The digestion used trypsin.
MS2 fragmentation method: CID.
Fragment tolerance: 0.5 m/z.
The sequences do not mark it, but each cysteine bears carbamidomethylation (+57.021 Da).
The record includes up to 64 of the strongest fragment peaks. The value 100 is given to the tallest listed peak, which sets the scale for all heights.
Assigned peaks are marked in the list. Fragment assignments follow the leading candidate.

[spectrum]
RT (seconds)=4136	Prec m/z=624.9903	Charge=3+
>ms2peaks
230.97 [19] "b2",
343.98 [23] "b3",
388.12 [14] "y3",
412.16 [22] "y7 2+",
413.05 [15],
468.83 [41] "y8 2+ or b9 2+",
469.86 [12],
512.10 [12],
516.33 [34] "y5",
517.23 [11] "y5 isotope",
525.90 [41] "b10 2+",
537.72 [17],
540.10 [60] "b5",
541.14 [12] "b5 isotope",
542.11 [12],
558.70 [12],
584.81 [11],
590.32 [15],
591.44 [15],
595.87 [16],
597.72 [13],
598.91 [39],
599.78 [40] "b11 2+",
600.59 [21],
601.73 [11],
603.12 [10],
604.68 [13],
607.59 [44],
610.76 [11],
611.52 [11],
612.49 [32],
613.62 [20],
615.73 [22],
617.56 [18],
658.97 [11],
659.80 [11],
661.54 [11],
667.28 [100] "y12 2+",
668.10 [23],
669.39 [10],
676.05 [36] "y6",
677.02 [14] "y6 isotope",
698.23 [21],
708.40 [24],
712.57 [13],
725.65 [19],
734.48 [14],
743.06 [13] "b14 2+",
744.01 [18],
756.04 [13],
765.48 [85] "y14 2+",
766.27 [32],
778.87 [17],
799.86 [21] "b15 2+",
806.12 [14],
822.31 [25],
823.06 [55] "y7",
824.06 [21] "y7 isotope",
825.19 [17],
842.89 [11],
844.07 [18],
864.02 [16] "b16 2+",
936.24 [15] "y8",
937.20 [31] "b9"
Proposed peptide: TELPVPDNALFCGALQK [99%]
PTMs: only the fixed ones
Molecular formula: C83H133N21O26S
Calculated monoisotopic mass: 1871.9451 Da
Precursor error: +2.1 ppm
Bond coverage: 10 of 16
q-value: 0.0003
Stretches of unproven order: T1-E2, P4-V5, P6-A9, G13-A14